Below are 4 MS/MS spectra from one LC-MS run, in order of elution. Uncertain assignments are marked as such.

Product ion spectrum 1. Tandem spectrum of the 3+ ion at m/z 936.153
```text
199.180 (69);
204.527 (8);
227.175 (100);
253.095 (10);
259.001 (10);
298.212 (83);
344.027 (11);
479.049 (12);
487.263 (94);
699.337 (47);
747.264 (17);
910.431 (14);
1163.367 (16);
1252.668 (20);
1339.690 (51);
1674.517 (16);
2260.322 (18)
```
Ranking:
#1 ILAMLGDSVTTDHISPAGSIKPDSPAGR | 60%
Identified fragments:
  487.263 y5
  699.337 y7
  1252.668 y13
  1339.690 y14
  227.175 b2
  298.212 b3
  199.180 a2
  253.095 int DH

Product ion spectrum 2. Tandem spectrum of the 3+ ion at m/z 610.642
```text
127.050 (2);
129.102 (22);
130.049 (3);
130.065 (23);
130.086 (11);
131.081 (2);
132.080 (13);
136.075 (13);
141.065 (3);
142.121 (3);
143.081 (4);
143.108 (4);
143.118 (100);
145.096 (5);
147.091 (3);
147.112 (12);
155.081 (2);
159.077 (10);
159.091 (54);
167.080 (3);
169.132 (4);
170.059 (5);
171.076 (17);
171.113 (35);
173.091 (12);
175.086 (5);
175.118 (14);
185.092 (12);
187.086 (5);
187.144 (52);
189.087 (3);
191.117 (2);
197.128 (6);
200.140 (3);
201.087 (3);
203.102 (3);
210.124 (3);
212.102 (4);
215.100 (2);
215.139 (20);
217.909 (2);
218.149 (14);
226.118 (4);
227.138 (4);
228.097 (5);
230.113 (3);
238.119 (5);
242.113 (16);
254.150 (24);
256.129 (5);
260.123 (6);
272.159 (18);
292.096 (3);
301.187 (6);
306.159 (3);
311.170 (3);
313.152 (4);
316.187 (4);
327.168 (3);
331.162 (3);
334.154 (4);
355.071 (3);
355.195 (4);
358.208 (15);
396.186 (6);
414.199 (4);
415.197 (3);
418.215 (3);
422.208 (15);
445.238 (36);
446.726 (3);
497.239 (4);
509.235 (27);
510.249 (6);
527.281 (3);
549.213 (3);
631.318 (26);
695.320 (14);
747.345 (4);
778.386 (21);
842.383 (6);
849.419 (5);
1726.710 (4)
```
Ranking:
#1 GITITSAATTAFWSGM[Oxidation]AK | 90%
Identified fragments:
  147.112 y1
  218.149 y2
  422.208 y4
  509.235 y5
  695.320 y6
  842.383 y7
  171.113 b2
  272.159 b3
  129.102 y1-H2O
  130.086 y1-NH3
  200.140 y2-H2O
  301.187 y3-CH4SO
  358.208 y4-CH4SO
  445.238 y5-CH4SO
  631.318 y6-CH4SO
  778.386 y7-CH4SO
  849.419 y8-CH4SO
  254.150 b3-H2O
  143.118 a2
  212.102 int SAA-H2O
  230.113 int SAA
  242.113 int TSA-H2O
  260.123 int TSA
  292.096 int SGM[Oxidation]
  316.187 int TIT
  331.162 int TSAA
  159.091 immonium W

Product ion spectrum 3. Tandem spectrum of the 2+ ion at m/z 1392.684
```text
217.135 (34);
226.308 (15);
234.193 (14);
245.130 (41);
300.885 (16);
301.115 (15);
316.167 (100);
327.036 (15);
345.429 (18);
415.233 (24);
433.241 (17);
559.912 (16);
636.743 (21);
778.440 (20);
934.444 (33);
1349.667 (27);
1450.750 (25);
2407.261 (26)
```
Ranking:
#1 MIAVTTTSGTGSEVTPFAVVTDDATGQK | 60%
Identified fragments:
  433.241 y4
  934.444 y9
  245.130 b2
  316.167 b3
  415.233 b4
  217.135 a2

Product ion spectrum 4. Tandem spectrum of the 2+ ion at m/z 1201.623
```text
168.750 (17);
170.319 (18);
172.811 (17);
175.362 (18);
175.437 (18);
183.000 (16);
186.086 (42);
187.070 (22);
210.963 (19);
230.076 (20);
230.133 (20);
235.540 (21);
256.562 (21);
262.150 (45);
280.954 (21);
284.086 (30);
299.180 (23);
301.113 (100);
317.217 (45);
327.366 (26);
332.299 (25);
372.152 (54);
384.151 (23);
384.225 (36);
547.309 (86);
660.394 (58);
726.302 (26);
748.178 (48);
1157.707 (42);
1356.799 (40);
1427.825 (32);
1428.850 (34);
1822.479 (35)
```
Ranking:
#1 ANDAAGDGTTTATVLAQAIITEGLK | 90%
Identified fragments:
  317.217 y3
  547.309 y5
  660.394 y6
  1356.799 y13
  1427.825 y14
  186.086 b2
  301.113 b3
  372.152 b4
  284.086 b3-NH3
  187.070 int DA
  230.076 int ND
  384.225 int LAQA

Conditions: The sample was digested using trypsin. Precursor fragmentation: HCD.